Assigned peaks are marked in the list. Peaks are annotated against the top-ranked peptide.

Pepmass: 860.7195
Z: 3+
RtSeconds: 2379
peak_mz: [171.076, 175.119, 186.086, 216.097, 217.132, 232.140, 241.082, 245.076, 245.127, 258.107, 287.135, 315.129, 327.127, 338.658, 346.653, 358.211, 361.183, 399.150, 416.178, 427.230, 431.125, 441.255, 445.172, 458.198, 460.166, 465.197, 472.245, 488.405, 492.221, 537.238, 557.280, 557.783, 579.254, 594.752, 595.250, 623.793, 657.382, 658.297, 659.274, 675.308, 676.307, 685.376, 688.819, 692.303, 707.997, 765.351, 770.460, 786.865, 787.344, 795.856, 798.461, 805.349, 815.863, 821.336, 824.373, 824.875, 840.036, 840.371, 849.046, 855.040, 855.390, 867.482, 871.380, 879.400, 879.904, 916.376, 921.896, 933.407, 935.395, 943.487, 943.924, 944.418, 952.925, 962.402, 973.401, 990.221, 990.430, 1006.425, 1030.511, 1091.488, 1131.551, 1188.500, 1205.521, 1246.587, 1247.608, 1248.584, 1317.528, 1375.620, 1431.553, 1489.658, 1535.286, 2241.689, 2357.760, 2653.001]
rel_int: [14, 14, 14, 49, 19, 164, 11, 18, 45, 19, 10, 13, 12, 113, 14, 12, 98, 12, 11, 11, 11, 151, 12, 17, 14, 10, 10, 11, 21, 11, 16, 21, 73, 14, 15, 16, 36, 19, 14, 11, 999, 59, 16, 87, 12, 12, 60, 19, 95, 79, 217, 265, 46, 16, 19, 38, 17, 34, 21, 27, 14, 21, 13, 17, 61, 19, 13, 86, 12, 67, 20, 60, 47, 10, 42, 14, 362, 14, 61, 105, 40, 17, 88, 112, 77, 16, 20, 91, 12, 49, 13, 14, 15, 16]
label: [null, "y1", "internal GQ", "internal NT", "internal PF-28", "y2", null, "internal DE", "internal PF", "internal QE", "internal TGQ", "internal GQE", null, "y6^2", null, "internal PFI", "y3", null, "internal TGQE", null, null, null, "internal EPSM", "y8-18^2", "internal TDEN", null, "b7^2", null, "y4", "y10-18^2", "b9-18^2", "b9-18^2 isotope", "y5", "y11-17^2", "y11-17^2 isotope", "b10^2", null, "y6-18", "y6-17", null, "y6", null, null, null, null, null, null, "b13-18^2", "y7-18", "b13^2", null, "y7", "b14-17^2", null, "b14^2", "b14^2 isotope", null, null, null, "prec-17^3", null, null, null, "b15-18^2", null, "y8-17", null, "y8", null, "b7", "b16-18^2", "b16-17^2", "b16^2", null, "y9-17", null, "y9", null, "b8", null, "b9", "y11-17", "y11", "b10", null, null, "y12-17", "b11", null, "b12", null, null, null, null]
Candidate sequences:
1. [Acetyl]-NLRPFIC[Carbamidomethyl]STDENTGQEPSMEGR, 0.99
PTMs: acetylation on the N-terminus and carbamidomethylation on C7
Monoisotopic mass: 2579.1381 Da
Mass error: -0.5 ppm

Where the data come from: Sample species: Homo sapiens. How were the ions fragmented? By HCD.